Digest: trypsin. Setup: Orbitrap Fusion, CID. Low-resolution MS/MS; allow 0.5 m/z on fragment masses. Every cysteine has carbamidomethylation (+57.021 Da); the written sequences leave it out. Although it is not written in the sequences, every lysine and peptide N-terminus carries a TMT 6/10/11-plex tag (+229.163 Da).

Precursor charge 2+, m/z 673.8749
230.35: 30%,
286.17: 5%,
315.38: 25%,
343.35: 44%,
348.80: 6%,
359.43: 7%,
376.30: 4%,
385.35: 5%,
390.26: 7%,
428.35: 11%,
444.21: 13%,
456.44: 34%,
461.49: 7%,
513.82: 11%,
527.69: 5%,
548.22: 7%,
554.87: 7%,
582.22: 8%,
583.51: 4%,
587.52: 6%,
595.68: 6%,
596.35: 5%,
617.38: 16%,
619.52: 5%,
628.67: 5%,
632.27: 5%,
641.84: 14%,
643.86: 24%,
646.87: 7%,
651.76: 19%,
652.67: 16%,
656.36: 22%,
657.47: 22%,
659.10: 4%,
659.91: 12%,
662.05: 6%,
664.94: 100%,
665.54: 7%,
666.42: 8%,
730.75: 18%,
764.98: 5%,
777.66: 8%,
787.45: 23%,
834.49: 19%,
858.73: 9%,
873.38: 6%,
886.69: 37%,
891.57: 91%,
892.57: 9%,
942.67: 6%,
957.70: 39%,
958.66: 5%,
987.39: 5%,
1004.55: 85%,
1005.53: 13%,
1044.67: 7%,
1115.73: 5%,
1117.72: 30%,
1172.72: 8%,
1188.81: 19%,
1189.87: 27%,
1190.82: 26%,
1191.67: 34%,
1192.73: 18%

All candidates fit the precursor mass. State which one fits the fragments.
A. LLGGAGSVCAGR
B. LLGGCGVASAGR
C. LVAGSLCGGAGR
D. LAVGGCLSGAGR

B = LLGGCGVASAGR. Ion matches (b and y): 11 for A, 17 for B, 10 for C and 10 for D.

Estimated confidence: 0.99
Assignments: y4 = 390.26; y5 +A = 461.49; y7 +GV = 617.38; y9 +GC = 834.49; y10 +G = 891.57; y11 +L = 1004.55; b1 +L = 343.35; b2 +L = 456.44; b5 +GGC = 730.75; b6 +G = 787.45; b7 +V = 886.69; b8 +A = 957.70; b9 +S = 1044.67; b10 +A = 1115.73; b11 +G = 1172.72; y3-NH3 = 286.17; y5-NH3 = 444.21; y10-H2O = 873.38; a1 = 315.38; a2 = 428.35; prec-H2O++ = 664.94; y10 M+1 = 892.57; b8 M+1 = 958.66; y11 M+1 = 1005.53